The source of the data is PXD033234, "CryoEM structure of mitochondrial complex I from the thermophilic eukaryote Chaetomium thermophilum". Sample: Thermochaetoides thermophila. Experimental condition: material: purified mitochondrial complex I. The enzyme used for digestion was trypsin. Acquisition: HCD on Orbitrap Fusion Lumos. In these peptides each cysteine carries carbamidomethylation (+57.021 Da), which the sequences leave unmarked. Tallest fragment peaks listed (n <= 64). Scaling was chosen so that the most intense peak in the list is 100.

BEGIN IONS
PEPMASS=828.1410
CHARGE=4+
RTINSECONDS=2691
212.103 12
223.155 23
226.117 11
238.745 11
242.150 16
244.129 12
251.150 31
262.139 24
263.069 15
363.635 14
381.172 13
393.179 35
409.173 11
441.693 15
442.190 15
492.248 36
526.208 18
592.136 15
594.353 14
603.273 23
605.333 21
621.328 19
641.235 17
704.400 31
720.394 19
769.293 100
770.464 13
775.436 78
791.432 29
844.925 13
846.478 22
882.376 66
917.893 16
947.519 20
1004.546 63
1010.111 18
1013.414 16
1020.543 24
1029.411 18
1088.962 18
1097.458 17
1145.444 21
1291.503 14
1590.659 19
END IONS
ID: HICDDQLM(ox)DFDALKDSQSGLGTAAVIVMDK
Confidence: very high, 99%
Alternatives: -
Mods: oxidation on M8
Formula: C139H225N37O50S3
Explained intensity: 66%
Bond coverage: 17 of 29
Protein: NADH dehydrogenase [ubiquinone] flavoprotein 1, mitochondrial (CTHT_0040970, G0SA46)
Organism: Chaetomium thermophilum
Observed mass: 3308.535 Da
Fragment matches:
769.29 b6
775.44 y7
882.38 b7
1004.55 y10
492.25 y4
393.18 y3
704.40 y6
251.15 b2
262.14 y2
223.16 a2
846.48 y8
605.33 y5
947.52 y9
1590.66 b13
526.21 b4
1029.41 b8
641.24 b5
242.15 internal-QL
263.07 internal-M(ox)D
441.69 b7^2+
1291.50 b10
244.13 y2-H2O